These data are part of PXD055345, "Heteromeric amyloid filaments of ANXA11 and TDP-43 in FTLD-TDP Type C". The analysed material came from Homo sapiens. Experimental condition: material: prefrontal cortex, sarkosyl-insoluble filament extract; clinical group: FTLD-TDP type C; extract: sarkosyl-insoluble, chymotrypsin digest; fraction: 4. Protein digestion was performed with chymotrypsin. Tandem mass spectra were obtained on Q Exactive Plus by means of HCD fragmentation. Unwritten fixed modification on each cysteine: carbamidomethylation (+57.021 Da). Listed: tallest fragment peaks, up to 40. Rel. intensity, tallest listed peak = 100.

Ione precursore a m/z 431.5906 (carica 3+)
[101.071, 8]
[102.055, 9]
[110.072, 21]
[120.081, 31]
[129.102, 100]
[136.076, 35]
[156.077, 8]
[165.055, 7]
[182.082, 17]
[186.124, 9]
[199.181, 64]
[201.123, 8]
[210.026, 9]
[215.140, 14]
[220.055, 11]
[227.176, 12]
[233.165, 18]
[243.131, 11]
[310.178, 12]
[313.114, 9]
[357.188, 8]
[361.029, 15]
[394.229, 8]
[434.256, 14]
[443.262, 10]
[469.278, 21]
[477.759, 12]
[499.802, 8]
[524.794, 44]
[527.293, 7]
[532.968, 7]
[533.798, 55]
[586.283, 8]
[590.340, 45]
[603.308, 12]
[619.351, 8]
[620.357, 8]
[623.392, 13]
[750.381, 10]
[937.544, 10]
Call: LLESNLGKKKY [99%]
Modified residues: none; Elemental formula: C59H101N15O17; Theoretical neutral mass: 1291.7500 Da; Share of listed intensity explained: 47%; Bonds covered: 6 of 10; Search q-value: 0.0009; Observed mass: 1291.750 Da
Peak assignments: 102.06 = imm. E; 136.08 = imm. Y; 182.08 = y1; 186.12 = internal GK; 199.18 = a2; 227.18 = b2; 310.18 = y2; 469.28 = y8(2+); 524.79 = y9-H2O(2+); 533.80 = y9(2+); 590.34 = y10(2+); 623.39 = y5; 937.54 = y8